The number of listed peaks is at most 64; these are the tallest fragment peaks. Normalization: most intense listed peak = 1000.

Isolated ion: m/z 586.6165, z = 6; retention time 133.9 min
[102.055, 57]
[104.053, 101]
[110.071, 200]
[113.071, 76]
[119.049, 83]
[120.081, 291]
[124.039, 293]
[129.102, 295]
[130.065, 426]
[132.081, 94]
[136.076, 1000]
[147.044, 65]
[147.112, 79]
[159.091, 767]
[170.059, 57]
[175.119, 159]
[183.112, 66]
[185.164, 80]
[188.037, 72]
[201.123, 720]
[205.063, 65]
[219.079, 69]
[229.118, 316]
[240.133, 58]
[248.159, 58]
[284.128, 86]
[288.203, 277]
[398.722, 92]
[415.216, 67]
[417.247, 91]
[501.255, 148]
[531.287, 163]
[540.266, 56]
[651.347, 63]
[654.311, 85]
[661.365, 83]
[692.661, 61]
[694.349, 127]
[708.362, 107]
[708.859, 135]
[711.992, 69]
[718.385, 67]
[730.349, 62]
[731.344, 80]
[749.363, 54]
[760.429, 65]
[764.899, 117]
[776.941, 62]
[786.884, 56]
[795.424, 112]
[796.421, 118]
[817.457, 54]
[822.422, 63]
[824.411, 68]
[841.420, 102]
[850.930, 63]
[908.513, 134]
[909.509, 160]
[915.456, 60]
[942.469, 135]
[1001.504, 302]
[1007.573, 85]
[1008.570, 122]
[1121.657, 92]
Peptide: YPIEHGIITNWDDMEKIWH[Carbamidomethyl]HTFYNELR, probability 60%; or YPIEHGIITNWDDMEKIWHH[Carbamidomethyl]TFYNELR, probability 10%
Peak labels for the leading candidate: 175.119 = y1+ +R; 288.203 = y2+ +L; 417.247 = y3+ +E; 531.287 = y4+ +N; 694.349 = y5+ +Y; 841.420 = y6+ +F; 942.469 = y7+ +T; 540.266 = y8++ +H; 730.349 = y10++ +WH[Carbamidomethyl]; 786.884 = y11++ +I; 850.930 = y12++ +K; 915.456 = y13++ +E; 654.311 = y14+++ +M; 692.661 = y15+++ +D; 102.055 = Imm-E; 104.053 = Imm-M; 110.071 = Imm-H; 120.081 = Imm-F; 136.076 = Imm-Y; 159.091 = Imm-W

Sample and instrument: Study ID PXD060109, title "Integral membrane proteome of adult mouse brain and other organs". Source organism: Mus musculus. Experimental condition: genotype: wild type; material: lung; extract: integral membrane fraction (carbonate-extracted); time: adult. The proteins underwent trypsin digestion.